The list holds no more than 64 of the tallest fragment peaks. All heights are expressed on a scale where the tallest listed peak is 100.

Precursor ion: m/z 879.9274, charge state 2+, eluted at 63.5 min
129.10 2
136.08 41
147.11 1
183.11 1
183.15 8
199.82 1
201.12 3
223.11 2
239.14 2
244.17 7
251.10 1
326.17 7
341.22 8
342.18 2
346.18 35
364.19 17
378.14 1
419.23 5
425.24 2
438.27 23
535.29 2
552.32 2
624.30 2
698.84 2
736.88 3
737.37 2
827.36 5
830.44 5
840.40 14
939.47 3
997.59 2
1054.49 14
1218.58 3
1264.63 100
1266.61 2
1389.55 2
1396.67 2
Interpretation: LSYMPIDVC[Carbamidomethyl]QNPPPK
Reliability: confident, 99%
Theoretical neutral mass: 1757.8481 Da; Precursor error: -4.4 ppm; Explained intensity: 86%; Source protein: GH14048p (anon-WO0140519.212, Q9VE97); Residues: 179-193
Peak assignments: 129.10: y1-H2O, 136.08: immonium Y, 147.11: y1, 183.11: b2-H2O, 201.12: b2, 223.11: internal SY-CO, 244.17: y2, 251.10: internal SY, 326.17: internal PID, 341.22: y3, 342.18: internal MPI, 346.18: b3-H2O, 364.19: b3, 425.24: internal PIDV, 438.27: y4, 535.29: y5-NH3, 552.32: y5, 624.30: y11-NH3(2+), 840.40: y7, 939.47: y8, 1054.49: y9, 1264.63: y11

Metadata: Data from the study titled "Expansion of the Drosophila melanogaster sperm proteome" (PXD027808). The sample under study is from Drosophila melanogaster. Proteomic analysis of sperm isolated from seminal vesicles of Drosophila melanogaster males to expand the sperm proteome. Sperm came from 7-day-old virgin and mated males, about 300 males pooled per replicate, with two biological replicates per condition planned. Protease for the digest: trypsin. Analysis was carried out on Q Exactive.